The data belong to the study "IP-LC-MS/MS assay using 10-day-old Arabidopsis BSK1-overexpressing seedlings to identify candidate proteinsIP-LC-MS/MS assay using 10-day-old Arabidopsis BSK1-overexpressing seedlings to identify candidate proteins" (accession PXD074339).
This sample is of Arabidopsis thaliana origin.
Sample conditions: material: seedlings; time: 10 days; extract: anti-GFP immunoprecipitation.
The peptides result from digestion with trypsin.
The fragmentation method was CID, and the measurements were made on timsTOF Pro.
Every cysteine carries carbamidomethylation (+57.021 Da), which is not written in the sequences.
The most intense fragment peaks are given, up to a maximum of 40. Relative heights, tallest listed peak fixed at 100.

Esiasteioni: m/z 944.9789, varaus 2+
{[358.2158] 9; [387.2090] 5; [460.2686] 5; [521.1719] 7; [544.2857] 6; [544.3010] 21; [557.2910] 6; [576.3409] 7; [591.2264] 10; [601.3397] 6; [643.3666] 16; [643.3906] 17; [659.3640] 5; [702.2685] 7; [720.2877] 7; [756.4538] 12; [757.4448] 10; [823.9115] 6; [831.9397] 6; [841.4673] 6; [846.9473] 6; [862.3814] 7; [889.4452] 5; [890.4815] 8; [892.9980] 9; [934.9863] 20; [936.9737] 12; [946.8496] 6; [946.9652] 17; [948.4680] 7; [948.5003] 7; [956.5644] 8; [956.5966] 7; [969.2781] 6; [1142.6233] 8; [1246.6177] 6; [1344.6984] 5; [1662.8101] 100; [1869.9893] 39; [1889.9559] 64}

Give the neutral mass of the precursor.
With 1.00728 as the proton mass, (m/z − 1.00728) × 2 = 1887.943 Da.

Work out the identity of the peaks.
y3 = 358.2158; y4 = 544.2857; y5 = 643.3666; y6 = 756.4538; y8 = 956.5644; y10 = 1142.6233; y12 = 1344.6984; y15 = 1662.8101; b3 = 387.2090; b8 = 862.3814; b12 = 1246.6177

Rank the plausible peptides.
LICTGSDDASLIVWNPK, 99%

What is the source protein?
Leucine-rich repeat and WD repeat-containing protein 1 (AT9943_LOCUS5251, A0A7G2E253), residues 794 to 810; number of other genes with the same peptide: 2.

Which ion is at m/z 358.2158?
The peak at m/z 358.2158 is the ion y3, which here means the last 3 residues (NPK), charge 1+.

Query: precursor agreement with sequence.
Computed m/z 944.9773, giving +1.7 ppm error.